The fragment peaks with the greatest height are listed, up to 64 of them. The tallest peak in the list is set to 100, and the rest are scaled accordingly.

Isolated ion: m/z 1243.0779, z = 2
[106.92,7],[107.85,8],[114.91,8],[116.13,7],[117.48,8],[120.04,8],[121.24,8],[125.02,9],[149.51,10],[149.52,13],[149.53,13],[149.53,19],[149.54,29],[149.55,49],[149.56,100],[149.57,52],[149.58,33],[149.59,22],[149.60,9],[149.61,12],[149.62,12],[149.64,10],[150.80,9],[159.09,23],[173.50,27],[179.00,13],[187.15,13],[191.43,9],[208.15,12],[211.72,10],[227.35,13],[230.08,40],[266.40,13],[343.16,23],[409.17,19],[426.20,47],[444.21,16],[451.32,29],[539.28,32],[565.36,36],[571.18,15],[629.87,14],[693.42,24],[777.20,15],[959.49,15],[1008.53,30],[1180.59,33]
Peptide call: DNLTLWTSDMQGDGEEQNK(+304.21) [good]
Calculated mass: 2484.1399 Da
Share of listed intensity explained: 34%
Backbone bonds with an ion: 8 of 18
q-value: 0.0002
Source protein: 14-3-3 protein epsilon (Ywhae, P62259)
Location: 226-244
Measured neutral mass: 2484.141 Da
Order not fixed by the main ion series: D1-N2, L5-Q11, G12-D13, G14-E16
Fragment assignments: [(426.20, "b(4)-H2O"), (230.08, "b(2)"), (565.36, "y(2)"), (1180.59, "y(8)"), (539.28, "b(5)-H2O"), (1008.53, "y(6)"), (451.32, "y(1)"), (693.42, "y(3)"), (159.09, "W immonium"), (343.16, "b(3)"), (444.21, "b(4)")]

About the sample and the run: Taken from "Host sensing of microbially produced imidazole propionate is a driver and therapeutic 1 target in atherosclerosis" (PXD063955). The specimen is from Mus musculus. Peptides were produced with trypsin as the protease. Spectra were acquired by HCD fragmentation; the instrument was Orbitrap Fusion.